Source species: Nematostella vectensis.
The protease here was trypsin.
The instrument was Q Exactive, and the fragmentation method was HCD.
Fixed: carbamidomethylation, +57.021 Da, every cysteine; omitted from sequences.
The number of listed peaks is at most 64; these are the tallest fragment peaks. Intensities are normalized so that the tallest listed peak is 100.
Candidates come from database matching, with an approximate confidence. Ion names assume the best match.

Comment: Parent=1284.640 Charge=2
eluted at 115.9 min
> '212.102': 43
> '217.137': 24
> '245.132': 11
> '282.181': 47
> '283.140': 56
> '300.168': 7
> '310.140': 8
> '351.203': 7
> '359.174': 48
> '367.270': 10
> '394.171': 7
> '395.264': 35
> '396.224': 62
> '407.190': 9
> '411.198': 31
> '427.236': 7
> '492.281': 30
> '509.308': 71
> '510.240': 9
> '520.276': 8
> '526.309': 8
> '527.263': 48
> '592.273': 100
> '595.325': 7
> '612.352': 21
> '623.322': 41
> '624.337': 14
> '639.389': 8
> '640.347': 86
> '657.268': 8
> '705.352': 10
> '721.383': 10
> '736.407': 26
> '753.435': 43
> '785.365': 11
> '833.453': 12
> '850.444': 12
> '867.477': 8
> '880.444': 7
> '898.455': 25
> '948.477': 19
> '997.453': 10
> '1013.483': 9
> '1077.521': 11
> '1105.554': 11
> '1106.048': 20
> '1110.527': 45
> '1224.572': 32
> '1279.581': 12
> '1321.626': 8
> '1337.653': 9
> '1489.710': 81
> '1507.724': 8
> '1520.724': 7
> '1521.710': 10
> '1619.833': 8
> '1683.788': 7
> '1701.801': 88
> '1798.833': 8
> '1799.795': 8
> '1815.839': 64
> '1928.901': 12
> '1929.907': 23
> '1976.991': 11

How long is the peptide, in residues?
Its length is 23 residues.

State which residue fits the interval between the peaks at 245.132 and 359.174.
The residue matching the gap of 114.042 is asparagine (N), residue mass 114.043.

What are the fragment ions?
310.140: y2 +QY; 592.273: y5 +PNA; 705.352: y6 +L; 833.453: y7 +K; 948.477: y8 +D; 1077.521: y9 +E; 1279.581: y11 +SD; 1489.710: y13 +PL; 1701.801: y15 +PD; 1815.839: y16 +N; 1928.901: y17 +I; 1105.554: y20^2+ +PAL; 245.132: b2 +MI; 359.174: b3 +N; 527.263: b5 +PA; 640.347: b6 +L; 753.435: b7 +I; 867.477: b8 +N; 1976.991: b18; 1683.788: y15-H2O; 510.240: b5-NH3; 623.322: b6-NH3; 736.407: b7-NH3; 850.444: b8-NH3; 217.137: a2; 612.352: a6; 212.102: int NP; 282.181: int PAL; 283.140: int NPA; 395.264: int PALI; 396.224: int INPA; 411.198: int PNAQ; 509.308: int PALIN; 657.268: int PLSDED; 1106.048: y20^2+ 13C; 1929.907: y17 13C

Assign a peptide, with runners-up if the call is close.
* MINPALINPDPLSDEDKLPNAQY, firm, 99%

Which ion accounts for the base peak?
The signal at m/z 592.273 corresponds to y5, namely the last 5 residues (PNAQY), charge 1+.

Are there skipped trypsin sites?
1, located after K17.